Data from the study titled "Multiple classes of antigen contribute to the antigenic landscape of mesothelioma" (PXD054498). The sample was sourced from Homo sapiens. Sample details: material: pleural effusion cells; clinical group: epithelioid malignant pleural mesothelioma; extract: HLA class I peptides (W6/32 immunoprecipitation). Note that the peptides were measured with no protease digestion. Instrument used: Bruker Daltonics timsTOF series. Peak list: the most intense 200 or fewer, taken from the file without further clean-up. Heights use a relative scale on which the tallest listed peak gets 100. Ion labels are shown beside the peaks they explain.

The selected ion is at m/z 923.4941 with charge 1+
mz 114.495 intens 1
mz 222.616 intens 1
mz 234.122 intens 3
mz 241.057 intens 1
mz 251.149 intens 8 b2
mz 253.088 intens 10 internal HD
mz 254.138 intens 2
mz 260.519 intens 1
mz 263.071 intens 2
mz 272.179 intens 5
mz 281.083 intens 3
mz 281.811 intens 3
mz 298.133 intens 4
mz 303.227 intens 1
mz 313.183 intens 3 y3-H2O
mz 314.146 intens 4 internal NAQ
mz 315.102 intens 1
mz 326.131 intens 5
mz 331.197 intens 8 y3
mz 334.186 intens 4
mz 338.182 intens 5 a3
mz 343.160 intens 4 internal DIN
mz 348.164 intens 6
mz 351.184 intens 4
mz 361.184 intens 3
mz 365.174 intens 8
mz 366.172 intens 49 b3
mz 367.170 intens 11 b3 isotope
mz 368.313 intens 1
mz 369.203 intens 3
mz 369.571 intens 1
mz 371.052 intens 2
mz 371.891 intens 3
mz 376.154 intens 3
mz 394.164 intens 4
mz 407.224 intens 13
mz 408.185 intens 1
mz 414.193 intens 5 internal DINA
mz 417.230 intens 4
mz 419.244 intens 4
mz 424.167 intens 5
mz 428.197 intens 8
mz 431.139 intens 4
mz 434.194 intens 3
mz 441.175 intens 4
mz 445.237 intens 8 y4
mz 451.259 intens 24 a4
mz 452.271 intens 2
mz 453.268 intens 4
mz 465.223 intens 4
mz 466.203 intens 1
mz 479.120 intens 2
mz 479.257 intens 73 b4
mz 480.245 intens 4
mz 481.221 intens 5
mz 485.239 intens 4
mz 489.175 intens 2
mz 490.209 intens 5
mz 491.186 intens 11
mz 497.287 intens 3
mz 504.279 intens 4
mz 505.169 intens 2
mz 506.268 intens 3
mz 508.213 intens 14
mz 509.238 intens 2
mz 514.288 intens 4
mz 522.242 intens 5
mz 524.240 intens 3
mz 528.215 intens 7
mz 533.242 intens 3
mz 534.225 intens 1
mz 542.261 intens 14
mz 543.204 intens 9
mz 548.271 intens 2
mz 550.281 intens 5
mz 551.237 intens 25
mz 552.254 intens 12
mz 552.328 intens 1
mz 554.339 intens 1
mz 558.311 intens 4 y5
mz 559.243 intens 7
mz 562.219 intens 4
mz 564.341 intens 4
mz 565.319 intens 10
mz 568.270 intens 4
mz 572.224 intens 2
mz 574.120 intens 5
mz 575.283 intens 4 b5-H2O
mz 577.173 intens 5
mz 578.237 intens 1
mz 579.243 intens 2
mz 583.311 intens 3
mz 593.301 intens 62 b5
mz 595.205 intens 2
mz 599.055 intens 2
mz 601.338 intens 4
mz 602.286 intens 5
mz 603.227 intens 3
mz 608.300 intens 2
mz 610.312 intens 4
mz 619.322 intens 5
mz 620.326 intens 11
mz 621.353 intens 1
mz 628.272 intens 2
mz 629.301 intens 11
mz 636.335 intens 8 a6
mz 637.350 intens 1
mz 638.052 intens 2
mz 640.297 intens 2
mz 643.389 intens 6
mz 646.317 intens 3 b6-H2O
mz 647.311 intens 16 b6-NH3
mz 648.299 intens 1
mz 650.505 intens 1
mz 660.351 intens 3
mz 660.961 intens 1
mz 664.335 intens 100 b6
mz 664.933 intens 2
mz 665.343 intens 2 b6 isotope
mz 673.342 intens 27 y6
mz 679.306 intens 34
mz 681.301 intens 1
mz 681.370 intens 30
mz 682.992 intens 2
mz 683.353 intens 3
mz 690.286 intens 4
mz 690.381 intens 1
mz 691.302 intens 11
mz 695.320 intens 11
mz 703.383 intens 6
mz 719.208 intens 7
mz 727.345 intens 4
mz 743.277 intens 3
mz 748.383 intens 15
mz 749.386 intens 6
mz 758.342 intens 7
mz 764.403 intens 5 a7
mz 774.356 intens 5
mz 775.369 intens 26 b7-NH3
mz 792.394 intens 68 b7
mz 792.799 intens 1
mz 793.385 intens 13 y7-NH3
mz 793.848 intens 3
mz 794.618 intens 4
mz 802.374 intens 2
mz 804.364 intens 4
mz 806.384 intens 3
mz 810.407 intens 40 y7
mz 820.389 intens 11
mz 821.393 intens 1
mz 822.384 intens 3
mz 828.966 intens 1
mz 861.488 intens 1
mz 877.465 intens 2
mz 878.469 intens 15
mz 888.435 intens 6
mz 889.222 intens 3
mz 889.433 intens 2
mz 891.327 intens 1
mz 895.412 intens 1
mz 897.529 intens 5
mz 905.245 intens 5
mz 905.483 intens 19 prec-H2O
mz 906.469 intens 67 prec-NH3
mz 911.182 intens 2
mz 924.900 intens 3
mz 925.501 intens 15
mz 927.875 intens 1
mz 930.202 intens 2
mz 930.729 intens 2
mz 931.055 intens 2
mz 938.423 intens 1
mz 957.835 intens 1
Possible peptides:
1. LHDINAQL 99%
Molecular formula: C40H66N12O13
Theoretical neutral mass: 922.4872 Da
Mass error: -0.4 ppm
Bonds covered: 7 of 7
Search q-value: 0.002
Protein: AP-1 complex subunit beta-1 (AP1B1, Q10567)
Protein positions: 148-155
Organism: Homo sapiens
Measured neutral mass: 922.487 Da
Residues the ladder does not order: none